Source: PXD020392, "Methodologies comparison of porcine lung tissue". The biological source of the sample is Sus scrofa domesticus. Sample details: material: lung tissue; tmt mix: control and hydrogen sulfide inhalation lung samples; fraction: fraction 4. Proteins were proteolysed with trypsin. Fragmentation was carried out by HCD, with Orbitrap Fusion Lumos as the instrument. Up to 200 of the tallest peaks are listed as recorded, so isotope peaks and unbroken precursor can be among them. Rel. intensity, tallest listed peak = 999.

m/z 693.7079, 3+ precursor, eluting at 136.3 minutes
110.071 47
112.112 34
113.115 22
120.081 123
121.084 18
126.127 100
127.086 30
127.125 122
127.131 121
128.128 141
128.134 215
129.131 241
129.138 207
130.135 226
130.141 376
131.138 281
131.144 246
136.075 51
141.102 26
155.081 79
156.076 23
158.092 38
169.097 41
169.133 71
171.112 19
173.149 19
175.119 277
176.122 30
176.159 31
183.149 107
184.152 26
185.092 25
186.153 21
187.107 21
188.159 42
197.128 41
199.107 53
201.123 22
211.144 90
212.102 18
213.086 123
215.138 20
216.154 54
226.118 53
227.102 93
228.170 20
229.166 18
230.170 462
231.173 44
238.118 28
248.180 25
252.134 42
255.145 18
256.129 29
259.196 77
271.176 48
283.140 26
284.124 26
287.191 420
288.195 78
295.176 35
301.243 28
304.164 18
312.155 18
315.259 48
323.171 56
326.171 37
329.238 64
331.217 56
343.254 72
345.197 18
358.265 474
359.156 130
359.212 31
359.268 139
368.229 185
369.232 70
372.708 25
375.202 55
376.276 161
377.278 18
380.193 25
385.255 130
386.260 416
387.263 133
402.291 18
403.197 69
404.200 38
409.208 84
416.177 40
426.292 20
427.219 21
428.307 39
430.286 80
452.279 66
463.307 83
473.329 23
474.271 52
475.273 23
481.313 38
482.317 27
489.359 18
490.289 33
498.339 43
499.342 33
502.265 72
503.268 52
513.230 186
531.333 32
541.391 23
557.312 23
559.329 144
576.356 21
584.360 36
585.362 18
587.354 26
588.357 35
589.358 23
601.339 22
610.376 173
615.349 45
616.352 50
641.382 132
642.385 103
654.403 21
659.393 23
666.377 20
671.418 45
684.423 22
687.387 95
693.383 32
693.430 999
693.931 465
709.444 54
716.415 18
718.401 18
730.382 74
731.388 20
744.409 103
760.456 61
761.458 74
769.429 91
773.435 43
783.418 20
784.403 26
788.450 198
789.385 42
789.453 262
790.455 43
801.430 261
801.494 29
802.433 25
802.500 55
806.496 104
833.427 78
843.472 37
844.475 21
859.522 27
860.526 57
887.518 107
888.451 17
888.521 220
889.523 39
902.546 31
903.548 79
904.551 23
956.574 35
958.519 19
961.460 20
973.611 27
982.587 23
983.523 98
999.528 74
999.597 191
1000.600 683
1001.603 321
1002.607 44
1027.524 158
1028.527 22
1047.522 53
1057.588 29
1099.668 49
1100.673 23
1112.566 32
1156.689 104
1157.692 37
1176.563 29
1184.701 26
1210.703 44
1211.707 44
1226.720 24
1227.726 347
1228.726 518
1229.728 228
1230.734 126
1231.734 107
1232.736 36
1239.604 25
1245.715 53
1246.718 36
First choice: (tmt)-IM(ox)VEDVDEPPVFSK(tmt)
Conf.: probable
Runners-up: none
Modifications: a TMT 6/10/11-plex tag on the N-terminus, oxidation on M2 and a TMT 6/10/11-plex tag on K14 | Elemental formula: C88[13C]8H153N17[15N]2O29S | Intensity explained: 28% | Cleavages seen: 11 of 13 | Measured neutral mass: 2078.102 Da
Annotated peaks:
Imm-F 120.08
Imm-F iso1 121.08
reporter 126.13
reporter 127.13
reporter 127.13
reporter 128.13
reporter 128.13
reporter 129.13
reporter 129.14
reporter 130.14
reporter 130.14
reporter 131.14
reporter 131.14
intact tag 230.17
intact tag iso1 231.17
a1 315.26
b1 343.25
y1-H2O 358.27
y1-H2O iso1 359.27
y1 376.28
y1 iso1 377.28
b2-CH4SO 426.29
y6++ 452.28
y2 463.31
b2 490.29
y3 610.38
b4-CH4SO 654.40
y4 709.44
b4 718.40
b5-CH4SO 769.43
y5 806.50
b5 833.43
y6 903.55
y6 iso1 904.55
b7-CH4SO 983.52
b7 1047.52
b8-CH4SO 1112.57
b8 1176.56
Probably mixed in: (tmt)-GVPTGFVLPIR [z=2] - y1 175.12, y3 385.26, b2 386.26, y4 498.34, b4 584.36, b5 641.38, b6 788.45, y7 801.49, b7 887.52, y8 902.55, y9 999.60, b8 1000.60